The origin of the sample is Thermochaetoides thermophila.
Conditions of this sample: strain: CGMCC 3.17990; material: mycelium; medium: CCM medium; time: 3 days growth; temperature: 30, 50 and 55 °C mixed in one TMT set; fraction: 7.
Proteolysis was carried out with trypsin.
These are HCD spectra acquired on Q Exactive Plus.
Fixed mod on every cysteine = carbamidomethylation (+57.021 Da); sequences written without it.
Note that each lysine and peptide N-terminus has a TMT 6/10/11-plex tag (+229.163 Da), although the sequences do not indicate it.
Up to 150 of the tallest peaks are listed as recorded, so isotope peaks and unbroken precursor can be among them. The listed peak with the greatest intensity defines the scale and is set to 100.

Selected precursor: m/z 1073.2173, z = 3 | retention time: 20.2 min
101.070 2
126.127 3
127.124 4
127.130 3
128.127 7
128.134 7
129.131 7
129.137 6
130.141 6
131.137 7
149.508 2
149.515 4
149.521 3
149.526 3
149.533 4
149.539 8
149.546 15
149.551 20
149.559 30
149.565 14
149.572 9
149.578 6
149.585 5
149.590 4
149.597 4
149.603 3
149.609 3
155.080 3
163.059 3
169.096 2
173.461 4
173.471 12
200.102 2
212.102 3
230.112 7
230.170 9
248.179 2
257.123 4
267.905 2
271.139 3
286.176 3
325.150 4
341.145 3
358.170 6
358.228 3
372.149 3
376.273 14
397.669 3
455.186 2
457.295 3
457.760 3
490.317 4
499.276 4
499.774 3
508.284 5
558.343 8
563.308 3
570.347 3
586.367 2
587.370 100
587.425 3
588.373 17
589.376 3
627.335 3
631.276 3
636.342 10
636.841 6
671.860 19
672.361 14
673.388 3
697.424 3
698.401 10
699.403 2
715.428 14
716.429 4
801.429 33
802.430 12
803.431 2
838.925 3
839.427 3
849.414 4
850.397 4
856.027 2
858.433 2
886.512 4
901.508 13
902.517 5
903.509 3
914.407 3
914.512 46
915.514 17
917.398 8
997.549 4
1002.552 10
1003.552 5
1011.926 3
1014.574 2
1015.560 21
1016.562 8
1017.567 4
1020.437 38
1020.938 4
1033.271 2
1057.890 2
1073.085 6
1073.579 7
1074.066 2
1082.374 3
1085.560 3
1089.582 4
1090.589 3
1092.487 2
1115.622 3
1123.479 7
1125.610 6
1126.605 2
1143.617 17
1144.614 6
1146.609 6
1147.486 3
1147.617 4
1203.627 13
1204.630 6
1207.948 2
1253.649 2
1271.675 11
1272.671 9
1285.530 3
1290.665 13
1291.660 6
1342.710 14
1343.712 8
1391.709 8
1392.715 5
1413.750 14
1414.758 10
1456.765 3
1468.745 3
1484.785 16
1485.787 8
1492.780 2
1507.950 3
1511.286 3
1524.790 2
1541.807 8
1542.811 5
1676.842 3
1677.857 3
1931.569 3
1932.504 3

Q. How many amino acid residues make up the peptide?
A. Length: 27 residues.

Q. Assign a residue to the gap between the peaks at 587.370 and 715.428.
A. The interval measures 128.058 and matches glutamine (Q), residue mass 128.059.

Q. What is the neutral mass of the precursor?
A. First m/z − 1.00728, then × 3: 3216.630 Da.

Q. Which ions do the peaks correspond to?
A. 101.070 [imm(Q)]; 126.127 [reporter]; 127.124 [reporter]; 127.130 [reporter]; 128.127 [reporter]; 128.134 [reporter]; 129.131 [reporter]; 129.137 [reporter]; 130.141 [reporter]; 131.137 [reporter]; 155.080 [int(GP)]; 200.102 [int(QA)]; 212.102 [int(PN)]; 230.112 [int(TQ)]; 230.170 [cleaved tag]; 257.123 [int(QQ)]; 271.139 [int(QAA)]; 358.170 [int(TQQ)]; 358.228 [b1]; 376.273 [y1]; 457.295 [b2]; 490.317 [y2]; 558.343 [b3]; 570.347 [y3-NH3]; 587.370 [y3]; 588.373 [y3 iso1]; 589.376 [y3 iso2]; 698.401 [y4-NH3]; 699.403 [y4-NH3 iso1]; 715.428 [y4]; 716.429 [y4 iso1]; 801.429 [b5]; 802.430 [b5 iso1]; 803.431 [b5 iso2]; 838.925 [y14^2]; 839.427 [y14^2 iso1]; 858.433 [y15-H2O^2]; 886.512 [a6]; 901.508 [y5]; 902.517 [y5 iso1]; 914.512 [b6]; 915.514 [b6 iso1]; 997.549 [b7-H2O]; 1002.552 [y6]; 1003.552 [y6 iso1]; 1015.560 [b7]; 1016.562 [b7 iso1]; 1017.567 [b7 iso2]; 1089.582 [y7]; 1090.589 [y7 iso1]; 1115.622 [a8]; 1125.610 [b8-H2O]; 1126.605 [b8-H2O iso1]; 1143.617 [b8]; 1144.614 [b8 iso1]; 1146.609 [y8]; 1147.617 [y8 iso1]; 1203.627 [y9]; 1204.630 [y9 iso1]; 1271.675 [b9]; 1272.671 [b9 iso1]; 1290.665 [y10]; 1291.660 [y10 iso1]; 1342.710 [b10]; 1343.712 [b10 iso1]; 1391.709 [y11]; 1392.715 [y11 iso1]; 1413.750 [b11]; 1414.758 [b11 iso1]; 1484.785 [b12]; 1485.787 [b12 iso1]; 1524.790 [b13-NH3]; 1541.807 [b13]; 1542.811 [b13 iso1]; 1676.842 [y14]; 1677.857 [y14 iso1]

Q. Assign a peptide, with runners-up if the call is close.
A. QVTNEITQQAAAGPSTTSGGSTWQPNK
How sure: 99%